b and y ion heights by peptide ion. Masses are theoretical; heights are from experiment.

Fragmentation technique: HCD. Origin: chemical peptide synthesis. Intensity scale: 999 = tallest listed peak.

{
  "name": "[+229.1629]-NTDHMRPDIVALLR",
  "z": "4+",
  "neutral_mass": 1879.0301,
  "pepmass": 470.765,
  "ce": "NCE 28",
  "mz_array": [175.119,201.147,236.666,286.200,288.203,328.834,344.213,349.177,399.527,401.287,437.222,440.924,445.261,470.245,472.324,492.748,493.924,526.832,560.288,571.393,592.353,598.788,655.330,660.882,684.477,704.864,718.396,740.382,796.924],
  "intensity_array": [100,20,30,30,150,10,20,70,999,310,160,180,50,120,969,20,40,40,220,170,220,679,739,110,70,150,10,100,20],
  "annotation": ["y1","y3++","y4++","y5++","y2","b6+++","b1","b4++","b8+++","y3","b9+++","y11+++","b2","b10+++","y4","b6++","b11+++","y9++","b3","y5","y10++","b8++","b9++","y11++","y6","b10++","y12++","b11++","b12++"]
}

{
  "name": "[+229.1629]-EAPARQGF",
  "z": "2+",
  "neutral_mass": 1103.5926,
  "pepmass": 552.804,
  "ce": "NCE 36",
  "mz_array": [166.086,223.108,359.213,377.724,430.250,441.753,470.264,507.267,527.303,598.340,675.357,746.394,754.441],
  "intensity_array": [310,200,519,509,999,70,120,50,100,529,470,869,80],
  "annotation": ["y1","y2","b1","b5++","b2","b6++","b7++","y4","b3","b4","y6","y7","b5"]
}

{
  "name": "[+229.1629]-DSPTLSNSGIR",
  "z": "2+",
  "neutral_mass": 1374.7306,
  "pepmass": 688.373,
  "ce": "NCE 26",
  "mz_array": [175.119,288.203,345.197,432.229,529.282,546.299,630.330,633.331,743.414,746.416,830.446,847.463,944.516,1031.548,1088.542,1201.626],
  "intensity_array": [799,40,999,629,60,50,130,150,260,90,170,90,709,879,280,360],
  "annotation": ["y1","y2","b1","b2","b3","y5","b4","y6","b5","y7","b6","y8","y9","y10","b9","b10"]
}

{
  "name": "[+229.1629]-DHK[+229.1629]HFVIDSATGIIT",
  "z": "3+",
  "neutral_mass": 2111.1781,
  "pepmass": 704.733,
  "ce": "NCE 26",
  "mz_array": [120.066,233.150,345.197,420.261,488.790,562.324,611.858,668.401,725.914,769.430,804.949,855.472,883.983,940.525,997.067],
  "intensity_array": [40,240,30,10,20,20,40,70,120,30,80,60,999,689,30],
  "annotation": ["y1","y2","b1","b3++","b4++","b5++","b6++","b7++","b8++","b9++","b10++","b11++","b12++","b13++","b14++"]
}

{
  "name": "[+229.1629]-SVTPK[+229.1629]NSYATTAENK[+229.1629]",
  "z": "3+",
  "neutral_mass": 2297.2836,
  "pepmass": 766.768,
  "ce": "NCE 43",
  "mz_array": [317.202,376.276,416.271,486.318,490.319,517.318,543.340,586.856,619.361,668.387,690.398,703.906,754.430,791.446,804.953,891.494,892.494,942.017,963.531,991.552,1085.672,1126.594,1213.626,1327.669],
  "intensity_array": [999,579,749,130,649,829,280,310,330,300,340,210,140,370,100,160,310,40,210,90,50,60,60,40],
  "annotation": ["b1","y1","b2","b5++","y2","b3","b6++","b7++","y3","b8++","y4","b9++","b10++","y5","b11++","y12++","y6","y13++","y7","y14++","b6","y8","y9","y10"]
}

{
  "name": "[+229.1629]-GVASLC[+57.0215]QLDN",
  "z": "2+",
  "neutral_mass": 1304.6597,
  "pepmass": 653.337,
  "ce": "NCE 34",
  "mz_array": [133.061,248.088,386.260,457.297,544.329,657.413,817.444,945.503,1058.587],
  "intensity_array": [280,290,240,260,879,999,460,500,120],
  "annotation": ["y1","y2","b2","b3","b4","b5","b6","b7","b8"]
}

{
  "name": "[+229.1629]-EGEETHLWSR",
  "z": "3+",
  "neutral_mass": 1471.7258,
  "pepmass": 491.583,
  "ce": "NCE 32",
  "mz_array": [175.119,262.151,349.690,359.213,400.214,416.234,448.230,456.717,464.735,513.259,545.277,557.767,561.314,674.319,698.373,775.367,799.421,912.426,928.464,1114.528],
  "intensity_array": [290,110,410,50,230,50,849,460,30,90,330,40,999,569,250,659,70,40,20,30],
  "annotation": ["y1","y2","y5++","b1","y6++","b2","y3","b6++","y7++","b7++","b3","y9++","y4","b4","y5","b5","y6","b6","y7","y9"]
}

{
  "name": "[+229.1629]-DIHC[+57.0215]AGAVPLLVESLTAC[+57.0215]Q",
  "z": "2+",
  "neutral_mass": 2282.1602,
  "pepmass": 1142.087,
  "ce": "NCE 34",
  "mz_array": [147.076,307.107,345.197,378.144,458.281,479.192,575.797,592.276,595.340,632.339,679.308,688.882,738.416,755.371,802.937,826.408,846.453,883.429,954.466,1053.535,1150.588,1263.672,1376.756],
  "intensity_array": [172,646,272,61,202,40,182,20,323,383,20,232,81,192,61,161,30,232,757,999,20,71,30],
  "annotation": ["y1","y2","b1","y3","b2","y4","b9++","y5","b3","b10++","y6","b11++","b12++","b4","b13++","b5","b14++","b6","b7","b8","b9","b10","b11"]
}

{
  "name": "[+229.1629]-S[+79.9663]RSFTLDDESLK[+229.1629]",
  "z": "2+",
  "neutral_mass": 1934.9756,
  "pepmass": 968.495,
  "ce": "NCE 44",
  "mz_array": [376.276,489.360,576.392,705.434,820.461,935.488,1048.572,1149.620],
  "intensity_array": [999,240,230,280,180,80,60,30],
  "annotation": ["y1","y2","y3","y4","y5","y6","y7","y8"]
}

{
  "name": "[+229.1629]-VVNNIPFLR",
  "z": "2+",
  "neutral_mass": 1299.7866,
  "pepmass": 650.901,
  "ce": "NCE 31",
  "mz_array": [175.119,329.239,428.307,532.324,656.393,769.477,873.494,972.562,1013.598,1126.682],
  "intensity_array": [599,400,200,200,799,999,400,799,200,200],
  "annotation": ["y1","b1","b2","y4","b4","b5","y7","y8","b7","b8"]
}

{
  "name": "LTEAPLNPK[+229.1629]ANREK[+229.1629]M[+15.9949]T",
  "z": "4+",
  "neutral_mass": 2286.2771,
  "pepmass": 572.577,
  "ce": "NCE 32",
  "mz_array": [120.066,215.139,344.182,415.219,512.271,516.969,554.984,555.316,592.678,625.029,625.356,648.708,691.722,725.405,774.950,937.040],
  "intensity_array": [20,180,40,30,20,130,90,70,40,999,899,440,799,440,40,30],
  "annotation": ["y1","b2","b3","b4","b5","y9+++","y10+++","b13+++","y11+++","y12+++","b6","y13+++","y14+++","y15+++","y9++","y12++"]
}

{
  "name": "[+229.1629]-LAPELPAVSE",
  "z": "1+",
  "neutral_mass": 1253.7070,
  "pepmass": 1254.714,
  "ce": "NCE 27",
  "mz_array": [343.254,414.291,502.251,511.344,615.335,640.387,753.471,841.430,850.524,912.467,921.561,1020.629,1107.661],
  "intensity_array": [80,340,140,10,40,310,999,260,40,150,190,500,150],
  "annotation": ["b1","b2","y5","b3","y6","b4","b5","y8","b6","y9","b7","b8","b9"]
}

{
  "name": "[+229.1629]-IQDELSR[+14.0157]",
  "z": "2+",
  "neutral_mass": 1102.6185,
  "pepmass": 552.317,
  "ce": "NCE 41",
  "mz_array": [189.135,276.167,343.254,389.251,471.313,518.293,586.340,633.320,715.382,761.379,828.466,915.498],
  "intensity_array": [999,110,410,280,250,649,819,100,639,200,160,50],
  "annotation": ["y1","y2","b1","y3","b2","y4","b3","y5","b4","y6","b5","b6"]
}

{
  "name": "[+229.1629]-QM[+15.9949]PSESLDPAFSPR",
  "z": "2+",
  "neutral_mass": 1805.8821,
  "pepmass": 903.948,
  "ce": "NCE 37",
  "mz_array": [175.119,272.172,358.229,359.204,505.264,506.272,674.362,989.505,1118.548,1133.535,1205.580,1301.625,1302.632],
  "intensity_array": [30,50,240,10,40,20,999,20,20,40,10,20,60],
  "annotation": ["y1","y2","b1","y3","b2","y4","y6","y9","y10","b8","y11","b10","y12"]
}